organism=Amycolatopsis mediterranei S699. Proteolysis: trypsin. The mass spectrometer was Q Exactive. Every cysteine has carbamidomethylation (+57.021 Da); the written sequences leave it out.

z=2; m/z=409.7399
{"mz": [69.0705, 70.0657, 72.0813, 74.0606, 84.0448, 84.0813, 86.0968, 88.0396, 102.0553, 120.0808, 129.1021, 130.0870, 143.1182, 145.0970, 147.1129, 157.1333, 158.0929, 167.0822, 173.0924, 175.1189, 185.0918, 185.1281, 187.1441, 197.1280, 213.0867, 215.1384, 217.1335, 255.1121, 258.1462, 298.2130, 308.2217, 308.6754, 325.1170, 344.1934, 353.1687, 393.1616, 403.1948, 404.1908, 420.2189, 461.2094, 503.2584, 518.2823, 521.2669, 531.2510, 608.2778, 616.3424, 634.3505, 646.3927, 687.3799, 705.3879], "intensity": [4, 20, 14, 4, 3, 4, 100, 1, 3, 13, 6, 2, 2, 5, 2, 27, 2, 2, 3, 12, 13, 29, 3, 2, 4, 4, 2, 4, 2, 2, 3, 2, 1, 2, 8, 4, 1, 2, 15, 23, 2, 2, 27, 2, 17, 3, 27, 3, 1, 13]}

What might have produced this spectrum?
IALTGSTR
How sure: confident

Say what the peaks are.
74.0606 -> imm. T; 86.0968 -> imm. L/I; 157.1333 -> a2; 158.0929 -> y1-NH3; 175.1189 -> y1; 185.1281 -> b2; 187.1441 -> internal-LT-CO; 197.1280 -> internal-LT-H2O; 215.1384 -> internal-LT; 298.2130 -> b3; 308.6754 -> y6-H2O(2+); 344.1934 -> y7-H2O(2+); 403.1948 -> y4-NH3; 420.2189 -> y4; 503.2584 -> y5-H2O; 521.2669 -> y5; 616.3424 -> y6-H2O; 634.3505 -> y6; 687.3799 -> y7-H2O; 705.3879 -> y7

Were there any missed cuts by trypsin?
Zero.

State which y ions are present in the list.
y1, y4, y5, y6 and y7.